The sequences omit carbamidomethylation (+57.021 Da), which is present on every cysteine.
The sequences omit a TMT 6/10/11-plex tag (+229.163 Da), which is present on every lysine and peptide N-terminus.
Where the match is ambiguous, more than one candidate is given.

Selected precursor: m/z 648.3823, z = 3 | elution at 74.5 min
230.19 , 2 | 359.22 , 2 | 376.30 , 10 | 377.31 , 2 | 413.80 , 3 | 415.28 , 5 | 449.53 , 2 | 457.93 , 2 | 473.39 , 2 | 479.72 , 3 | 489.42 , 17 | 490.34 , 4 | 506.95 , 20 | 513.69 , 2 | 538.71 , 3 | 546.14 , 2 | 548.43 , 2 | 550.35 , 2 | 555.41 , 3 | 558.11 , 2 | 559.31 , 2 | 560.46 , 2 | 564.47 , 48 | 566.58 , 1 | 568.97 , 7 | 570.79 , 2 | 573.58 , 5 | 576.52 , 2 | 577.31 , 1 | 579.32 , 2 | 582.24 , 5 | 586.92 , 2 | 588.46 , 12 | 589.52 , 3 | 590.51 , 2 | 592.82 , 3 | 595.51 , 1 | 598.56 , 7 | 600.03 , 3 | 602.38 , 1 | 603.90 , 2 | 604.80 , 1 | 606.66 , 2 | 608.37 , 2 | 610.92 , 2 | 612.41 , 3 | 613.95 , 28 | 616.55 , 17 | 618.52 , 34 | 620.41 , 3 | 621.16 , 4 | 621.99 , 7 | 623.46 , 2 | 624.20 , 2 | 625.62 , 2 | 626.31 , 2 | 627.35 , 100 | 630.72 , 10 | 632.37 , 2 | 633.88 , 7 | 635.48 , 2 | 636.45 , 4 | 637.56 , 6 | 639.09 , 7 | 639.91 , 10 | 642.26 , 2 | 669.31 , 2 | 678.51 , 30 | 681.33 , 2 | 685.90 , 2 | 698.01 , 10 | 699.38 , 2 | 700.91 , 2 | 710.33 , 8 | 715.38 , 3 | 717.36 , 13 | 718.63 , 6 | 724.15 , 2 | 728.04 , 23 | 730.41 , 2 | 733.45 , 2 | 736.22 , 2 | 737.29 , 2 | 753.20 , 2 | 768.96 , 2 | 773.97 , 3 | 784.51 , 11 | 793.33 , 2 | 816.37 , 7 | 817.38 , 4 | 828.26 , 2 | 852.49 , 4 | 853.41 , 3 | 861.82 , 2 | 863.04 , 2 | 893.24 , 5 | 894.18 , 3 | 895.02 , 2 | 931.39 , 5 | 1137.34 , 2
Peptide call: RAAAVQADDVEVLK
Est. probability: 0.99
Lower-ranked matches: none close
Precursor mass error: -0.1 ppm
Share of listed intensity explained: 38%
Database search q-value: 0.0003
Protein match: Integrator complex subunit 1 (INTS1, Q8N201)
Position in protein: 682-695
Taxon: Homo sapiens
Neutral mass: 1942.125 Da
Fragment ions: 376.30 is y1+ | 377.31 is y1+ isotope | 489.42 is y2+ | 490.34 is y2+ isotope | 506.95 is b8++ | 559.31 is y8++ | 564.47 is b9++ | 588.46 is y3+ | 589.52 is y3+ isotope | 613.95 is b10++ | 678.51 is b11++ | 717.36 is y4+ | 728.04 is b12++ | 784.51 is b13++ | 816.37 is y5+ | 817.38 is y5+ isotope | 931.39 is y6+

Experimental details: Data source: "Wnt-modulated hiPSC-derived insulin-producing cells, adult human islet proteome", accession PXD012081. The material is from Homo sapiens. For digestion, trypsin was used. Fragmentation was carried out by CID, with Orbitrap Fusion as the instrument. Expect fragment mass errors of up to 0.5 m/z.